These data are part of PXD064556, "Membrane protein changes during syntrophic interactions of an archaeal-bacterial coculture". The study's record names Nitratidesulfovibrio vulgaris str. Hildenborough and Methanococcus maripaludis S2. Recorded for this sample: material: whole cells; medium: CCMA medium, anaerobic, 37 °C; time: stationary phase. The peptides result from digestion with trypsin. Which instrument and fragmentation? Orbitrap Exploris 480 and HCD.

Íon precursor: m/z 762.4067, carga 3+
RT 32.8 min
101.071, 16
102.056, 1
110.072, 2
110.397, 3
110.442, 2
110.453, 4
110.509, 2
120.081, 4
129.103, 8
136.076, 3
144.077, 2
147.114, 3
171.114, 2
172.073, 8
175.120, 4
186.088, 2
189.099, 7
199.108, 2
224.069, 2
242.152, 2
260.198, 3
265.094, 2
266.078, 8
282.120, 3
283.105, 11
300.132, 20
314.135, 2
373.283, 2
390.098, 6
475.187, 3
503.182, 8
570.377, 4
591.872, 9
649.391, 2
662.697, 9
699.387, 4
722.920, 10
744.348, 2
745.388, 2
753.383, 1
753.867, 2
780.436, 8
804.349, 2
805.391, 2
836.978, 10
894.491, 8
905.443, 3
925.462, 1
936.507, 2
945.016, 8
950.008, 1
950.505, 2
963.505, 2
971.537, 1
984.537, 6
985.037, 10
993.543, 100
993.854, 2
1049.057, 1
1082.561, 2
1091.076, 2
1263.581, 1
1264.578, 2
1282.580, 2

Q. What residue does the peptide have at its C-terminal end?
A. Residue: arginine (R).

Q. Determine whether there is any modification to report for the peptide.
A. No, there is none to report.

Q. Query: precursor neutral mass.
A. 2284.198 Da, obtained as 3 × (m/z − 1.00728).

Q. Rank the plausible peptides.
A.
#1 NGQPTDLDFDTLLREPLKGR | 99%

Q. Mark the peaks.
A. imm. Q = 101.07 | imm. E = 102.06 | imm. F = 120.08 | a2 = 144.08 | internal PT-CO = 171.11 | b2 = 172.07 | y1 = 175.12 | internal GQ = 186.09 | internal PT = 199.11 | b3-H2O = 282.12 | b3-NH3 = 283.11 | b3 = 300.13 | internal PTD = 314.14 | y5 = 570.38 | y10 2+ = 591.87 | y11 2+ = 649.39 | y17 3+ = 662.70 | y12 2+ = 722.92 | y13 2+ = 780.44 | y14 2+ = 836.98 | y15 2+ = 894.49 | y16-NH3 2+ = 936.51 | y16 2+ = 945.02 | y17-H2O 2+ = 984.54 | y17-NH3 2+ = 985.04 | y17 2+ = 993.54 | y18-NH3 2+ = 1049.06